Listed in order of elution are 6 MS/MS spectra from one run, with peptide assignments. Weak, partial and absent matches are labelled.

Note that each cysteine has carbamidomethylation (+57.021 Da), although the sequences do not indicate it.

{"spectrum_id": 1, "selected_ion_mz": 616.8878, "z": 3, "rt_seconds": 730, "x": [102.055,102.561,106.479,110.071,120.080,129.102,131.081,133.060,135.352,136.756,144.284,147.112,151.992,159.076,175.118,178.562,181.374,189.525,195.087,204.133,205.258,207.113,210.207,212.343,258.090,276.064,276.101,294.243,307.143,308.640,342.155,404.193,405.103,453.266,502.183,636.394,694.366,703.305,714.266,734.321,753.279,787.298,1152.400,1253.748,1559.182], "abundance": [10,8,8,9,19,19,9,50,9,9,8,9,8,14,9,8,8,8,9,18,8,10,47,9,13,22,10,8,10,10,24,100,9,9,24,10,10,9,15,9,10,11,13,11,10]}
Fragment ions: no ion series assigned
Possible sequences: no peptide assigned

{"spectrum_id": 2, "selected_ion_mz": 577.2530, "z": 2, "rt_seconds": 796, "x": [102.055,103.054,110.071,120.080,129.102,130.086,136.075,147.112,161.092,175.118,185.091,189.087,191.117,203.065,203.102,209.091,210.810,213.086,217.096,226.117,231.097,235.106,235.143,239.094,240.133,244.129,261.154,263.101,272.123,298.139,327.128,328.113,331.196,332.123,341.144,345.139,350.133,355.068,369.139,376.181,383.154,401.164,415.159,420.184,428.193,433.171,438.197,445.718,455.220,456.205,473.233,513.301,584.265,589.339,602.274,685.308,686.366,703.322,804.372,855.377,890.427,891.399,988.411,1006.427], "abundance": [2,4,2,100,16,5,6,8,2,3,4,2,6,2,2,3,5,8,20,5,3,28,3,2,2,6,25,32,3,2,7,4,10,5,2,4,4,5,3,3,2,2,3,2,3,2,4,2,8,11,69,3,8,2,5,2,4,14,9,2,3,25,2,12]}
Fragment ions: no ion series assigned
Possible sequences: no confident match

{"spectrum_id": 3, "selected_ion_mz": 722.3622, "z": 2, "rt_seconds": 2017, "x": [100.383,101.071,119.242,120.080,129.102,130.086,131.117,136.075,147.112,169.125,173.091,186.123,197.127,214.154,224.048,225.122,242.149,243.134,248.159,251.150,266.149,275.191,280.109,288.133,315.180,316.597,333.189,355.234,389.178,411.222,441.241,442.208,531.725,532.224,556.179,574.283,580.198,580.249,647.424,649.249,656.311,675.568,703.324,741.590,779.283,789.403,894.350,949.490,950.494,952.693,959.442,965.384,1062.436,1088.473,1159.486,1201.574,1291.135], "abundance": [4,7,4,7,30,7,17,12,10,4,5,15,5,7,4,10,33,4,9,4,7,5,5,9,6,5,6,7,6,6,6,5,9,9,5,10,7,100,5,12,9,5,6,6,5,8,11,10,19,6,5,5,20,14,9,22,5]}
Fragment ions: no ion series assigned
Possible sequences: unidentified

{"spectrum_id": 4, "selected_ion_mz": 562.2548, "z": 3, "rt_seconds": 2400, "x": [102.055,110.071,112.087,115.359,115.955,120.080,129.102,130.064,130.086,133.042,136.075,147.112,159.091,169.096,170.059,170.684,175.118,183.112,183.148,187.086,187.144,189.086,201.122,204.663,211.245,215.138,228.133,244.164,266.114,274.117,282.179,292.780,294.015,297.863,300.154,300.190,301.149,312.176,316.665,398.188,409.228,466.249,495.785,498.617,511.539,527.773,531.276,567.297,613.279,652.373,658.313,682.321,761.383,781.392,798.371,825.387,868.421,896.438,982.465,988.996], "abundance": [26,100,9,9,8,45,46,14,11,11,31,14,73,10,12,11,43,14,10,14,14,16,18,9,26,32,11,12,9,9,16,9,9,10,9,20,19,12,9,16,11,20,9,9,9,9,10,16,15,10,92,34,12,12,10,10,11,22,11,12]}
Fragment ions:
175.12,y(1)
312.18,y(2)
409.23,y(3)
466.25,y(4)
567.30,y(5)
682.32,y(6)
781.39,y(7)
868.42,y(8)
982.47,y(9)
102.06,a(1)
189.09,a(2)
301.15,int NSV
110.07,Imm-H
112.09,Imm-R-NH3
159.09,Imm-W
Possible sequences:
1. ESWNWNSVDTGPHR [almost certain, 99%]
Elemental formula: C73H101N23O24
Precursor mass error: +2.1 ppm
Stretches of unproven order: E1-W5

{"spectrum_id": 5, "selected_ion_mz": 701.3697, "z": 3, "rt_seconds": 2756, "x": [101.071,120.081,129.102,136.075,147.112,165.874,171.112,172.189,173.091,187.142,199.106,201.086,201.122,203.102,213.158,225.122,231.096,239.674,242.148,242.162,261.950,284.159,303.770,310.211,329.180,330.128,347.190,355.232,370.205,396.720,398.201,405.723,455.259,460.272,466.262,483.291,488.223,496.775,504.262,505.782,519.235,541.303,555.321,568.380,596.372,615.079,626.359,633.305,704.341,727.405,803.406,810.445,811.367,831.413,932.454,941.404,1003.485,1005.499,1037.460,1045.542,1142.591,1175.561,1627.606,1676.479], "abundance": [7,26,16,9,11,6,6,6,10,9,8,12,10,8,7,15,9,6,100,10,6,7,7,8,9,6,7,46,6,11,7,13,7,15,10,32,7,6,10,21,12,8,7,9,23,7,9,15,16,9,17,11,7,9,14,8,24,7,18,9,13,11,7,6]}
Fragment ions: no ion series assigned
Possible sequences: no peptide assigned

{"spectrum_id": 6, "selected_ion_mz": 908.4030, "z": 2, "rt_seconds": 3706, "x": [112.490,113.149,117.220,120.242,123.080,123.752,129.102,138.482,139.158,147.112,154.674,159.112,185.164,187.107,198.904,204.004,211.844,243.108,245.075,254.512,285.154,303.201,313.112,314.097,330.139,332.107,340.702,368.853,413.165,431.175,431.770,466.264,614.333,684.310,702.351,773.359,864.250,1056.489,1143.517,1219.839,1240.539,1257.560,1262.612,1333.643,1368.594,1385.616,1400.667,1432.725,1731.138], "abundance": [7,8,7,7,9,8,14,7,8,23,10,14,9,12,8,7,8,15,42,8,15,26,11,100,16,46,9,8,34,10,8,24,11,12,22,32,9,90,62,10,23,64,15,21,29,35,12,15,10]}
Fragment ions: no ion series assigned
Possible sequences: unassigned

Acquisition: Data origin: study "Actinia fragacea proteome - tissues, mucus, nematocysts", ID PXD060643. Source species: Actinia fragacea. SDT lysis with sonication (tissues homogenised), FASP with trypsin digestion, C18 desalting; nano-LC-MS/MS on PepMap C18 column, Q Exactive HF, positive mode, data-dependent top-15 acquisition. Sample conditions: extract: SDT buffer protein extract, trypsin digest. Cleavage enzyme: trypsin. Note that the instrument was Q Exactive HF.